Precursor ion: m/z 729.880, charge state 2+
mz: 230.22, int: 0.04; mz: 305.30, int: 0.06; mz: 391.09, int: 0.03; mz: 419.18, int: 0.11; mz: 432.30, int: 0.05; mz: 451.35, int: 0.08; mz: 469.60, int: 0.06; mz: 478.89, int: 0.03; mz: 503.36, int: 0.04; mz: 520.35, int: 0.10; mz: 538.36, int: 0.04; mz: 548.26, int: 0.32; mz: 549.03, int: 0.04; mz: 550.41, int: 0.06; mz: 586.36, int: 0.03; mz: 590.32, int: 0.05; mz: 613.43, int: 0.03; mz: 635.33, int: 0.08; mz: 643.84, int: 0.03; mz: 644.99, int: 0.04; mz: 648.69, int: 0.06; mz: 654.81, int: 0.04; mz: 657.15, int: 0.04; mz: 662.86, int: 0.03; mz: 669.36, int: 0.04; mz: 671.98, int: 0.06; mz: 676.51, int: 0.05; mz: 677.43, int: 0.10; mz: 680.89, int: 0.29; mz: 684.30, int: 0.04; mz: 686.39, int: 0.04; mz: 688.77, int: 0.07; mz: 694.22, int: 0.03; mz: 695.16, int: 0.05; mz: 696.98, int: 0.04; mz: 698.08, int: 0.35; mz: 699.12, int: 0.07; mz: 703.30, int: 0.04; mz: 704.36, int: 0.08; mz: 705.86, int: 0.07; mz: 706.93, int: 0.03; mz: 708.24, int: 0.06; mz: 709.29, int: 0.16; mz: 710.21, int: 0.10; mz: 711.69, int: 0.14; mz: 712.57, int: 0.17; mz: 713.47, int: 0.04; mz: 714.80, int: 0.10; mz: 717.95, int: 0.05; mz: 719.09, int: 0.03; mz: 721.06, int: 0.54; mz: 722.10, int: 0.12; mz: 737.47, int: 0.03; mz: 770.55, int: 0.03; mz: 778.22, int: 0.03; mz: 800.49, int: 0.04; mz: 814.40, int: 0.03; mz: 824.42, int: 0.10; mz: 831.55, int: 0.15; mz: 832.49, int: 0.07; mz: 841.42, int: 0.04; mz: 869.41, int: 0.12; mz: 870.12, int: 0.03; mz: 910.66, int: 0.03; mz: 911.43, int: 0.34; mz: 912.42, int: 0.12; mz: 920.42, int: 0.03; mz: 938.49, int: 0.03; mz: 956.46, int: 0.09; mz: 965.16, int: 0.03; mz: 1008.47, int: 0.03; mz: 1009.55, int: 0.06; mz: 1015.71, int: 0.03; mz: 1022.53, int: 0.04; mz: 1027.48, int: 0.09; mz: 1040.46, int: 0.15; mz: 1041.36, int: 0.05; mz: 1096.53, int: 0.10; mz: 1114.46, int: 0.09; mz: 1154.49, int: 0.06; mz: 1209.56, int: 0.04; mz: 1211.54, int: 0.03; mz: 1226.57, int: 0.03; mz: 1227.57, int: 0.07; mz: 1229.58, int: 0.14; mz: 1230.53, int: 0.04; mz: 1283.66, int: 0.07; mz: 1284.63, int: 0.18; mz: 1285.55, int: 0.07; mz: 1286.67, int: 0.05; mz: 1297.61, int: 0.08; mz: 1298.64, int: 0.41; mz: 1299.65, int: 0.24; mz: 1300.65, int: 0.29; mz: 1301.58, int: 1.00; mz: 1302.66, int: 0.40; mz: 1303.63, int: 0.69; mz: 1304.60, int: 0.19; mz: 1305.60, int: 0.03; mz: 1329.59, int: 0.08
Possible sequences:
#1 [TMTpro]-NESSFSASLGR [secure]
Modifications: a TMTpro tag on the N-terminus | Elemental formula: C55[13C]7H100N16[15N]2O22 | Bonds covered: 10 of 10 | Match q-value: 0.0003 | Source protein: Protein PRRC2B (PRRC2B, Q5JSZ5) | Residues: 776-786 | Species: Homo sapiens | Neutral mass: 1457.745 Da
Peak labels: b1 at 419.18; y4 at 432.30; y5 at 503.36; a2 at 520.35; b2 at 548.26; y6 at 590.32; b3 at 635.33; b4-H2O at 704.36; precursor-H2O++ at 721.06; y7 at 737.47; y8 at 824.42; a5 at 841.42; b5 at 869.41; y9 at 911.43; y9 iso1 at 912.42; b6-H2O at 938.49; b6 at 956.46; b7-H2O at 1009.55; y10-H2O at 1022.53; b7 at 1027.48; y10 at 1040.46; y10 iso1 at 1041.36; b8-H2O at 1096.53; b8 at 1114.46; b9-H2O at 1209.56; b9 at 1227.57; b10 at 1284.63; b10 iso1 at 1285.55

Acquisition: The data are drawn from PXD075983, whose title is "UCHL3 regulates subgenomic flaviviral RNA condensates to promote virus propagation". The sample comes from Homo sapiens. Sample details: strain: HEK293; material: streptavidin pulldown of cell lysate; extract: biotinylated proteins (BASU proximity labelling, streptavidin enrichment); mixed conditions: ZIKV sfRNA-BoxB or control RNA motif, Zika virus or mock infection. Proteolysis was carried out with trypsin. Data were collected with CID fragmentation on Q Exactive HF. Fragment m/z values are accurate only to about 0.5.